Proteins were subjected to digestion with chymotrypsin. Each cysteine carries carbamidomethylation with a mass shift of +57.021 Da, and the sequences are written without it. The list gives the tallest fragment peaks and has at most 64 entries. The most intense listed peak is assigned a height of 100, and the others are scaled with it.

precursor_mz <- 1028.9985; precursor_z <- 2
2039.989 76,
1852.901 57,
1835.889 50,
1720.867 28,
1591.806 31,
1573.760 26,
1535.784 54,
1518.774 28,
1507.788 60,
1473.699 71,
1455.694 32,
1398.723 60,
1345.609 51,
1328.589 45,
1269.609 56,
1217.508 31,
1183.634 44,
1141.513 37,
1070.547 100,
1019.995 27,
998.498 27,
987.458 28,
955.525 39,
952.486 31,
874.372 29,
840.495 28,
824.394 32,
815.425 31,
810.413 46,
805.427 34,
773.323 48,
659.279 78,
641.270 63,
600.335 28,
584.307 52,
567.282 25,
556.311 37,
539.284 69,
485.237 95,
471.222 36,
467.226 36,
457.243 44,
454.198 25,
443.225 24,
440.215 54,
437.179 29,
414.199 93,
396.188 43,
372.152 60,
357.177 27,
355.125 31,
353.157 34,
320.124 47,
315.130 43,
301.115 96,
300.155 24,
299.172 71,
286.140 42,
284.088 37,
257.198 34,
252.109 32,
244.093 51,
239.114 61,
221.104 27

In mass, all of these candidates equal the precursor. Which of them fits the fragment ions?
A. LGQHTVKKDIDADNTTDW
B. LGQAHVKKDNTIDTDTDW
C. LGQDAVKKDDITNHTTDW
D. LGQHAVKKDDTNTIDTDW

C = LGQDAVKKDDITNHTTDW. Matched fragment ions of the b and y series: 4 for A, 3 for B, 19 for C and 3 for D.

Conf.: 99%
Annotation: 221.104 [int(HT-H2O)], 239.114 [int(HT)], 244.093 [int(QD)], 252.109 [int(NH)], 257.198 [int(KK)], 286.140 [int(DAV)], 299.172 [b3], 301.115 [int(GQD)], 315.130 [int(QDA)], 320.124 [y2], 353.157 [int(TNH)], 372.152 [int(GQDA)], 396.188 [b4-H2O], 414.199 [b4], 457.243 [a5], 467.226 [b5-H2O], 485.237 [b5], 556.311 [a6], 567.282 [b6-NH3], 584.307 [b6], 641.270 [y5-H2O], 659.279 [y5], 773.323 [y6], 810.413 [b15-NH3²⁺], 840.495 [b8], 874.372 [y7], 955.525 [b9], 987.458 [y8], 1019.995 [p-H2O²⁺], 1070.547 [b10], 1183.634 [b11], 1217.508 [y10], 1328.589 [y11-NH3], 1345.609 [y11], 1398.723 [b13], 1455.694 [y12-H2O], 1473.699 [y12], 1507.788 [a14], 1535.784 [b14], 1720.867 [b16-NH3], 1835.889 [b17-NH3], 1852.901 [b17]